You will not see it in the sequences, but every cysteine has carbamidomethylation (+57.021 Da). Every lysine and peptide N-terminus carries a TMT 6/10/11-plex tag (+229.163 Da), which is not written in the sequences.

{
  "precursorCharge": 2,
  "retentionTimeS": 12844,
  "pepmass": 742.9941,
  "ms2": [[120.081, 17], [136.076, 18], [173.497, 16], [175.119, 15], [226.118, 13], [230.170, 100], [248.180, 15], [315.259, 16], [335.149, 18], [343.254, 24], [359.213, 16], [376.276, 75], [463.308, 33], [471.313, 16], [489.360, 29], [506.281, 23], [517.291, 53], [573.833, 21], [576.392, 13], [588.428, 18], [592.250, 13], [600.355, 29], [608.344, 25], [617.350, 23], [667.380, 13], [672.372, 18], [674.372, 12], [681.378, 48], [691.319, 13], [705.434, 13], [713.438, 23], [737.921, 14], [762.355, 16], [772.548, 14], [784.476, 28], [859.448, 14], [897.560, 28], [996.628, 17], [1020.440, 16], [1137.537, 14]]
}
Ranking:
  LQELALVLK (99%)
Precursor error: -0.5 ppm
Bond coverage: 8 of 8
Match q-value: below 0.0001
Residues the ladder does not order: none
Assignments:
mz,ion
230.17,whole tag
376.28,y1
489.36,y2
600.36,b3
784.48,b5
897.56,b6
343.25,b1
713.44,b4
588.43,y3
996.63,b7
471.31,b2
315.26,a1
772.55,y5
Further peaks fit a co-eluting peptide: KM(ox)EADLSQLQTEVEEAVQECR (4+, m/z 742.62): y1 175.12, y2 335.15, y4 592.25, y5 691.32, y6 762.36, y8 1020.44

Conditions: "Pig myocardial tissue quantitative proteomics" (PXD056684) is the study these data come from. The sample analysed here came from Sus scrofa domesticus. Proteolysis was carried out with trypsin. The spectra come from Orbitrap Fusion, and fragmentation was by HCD.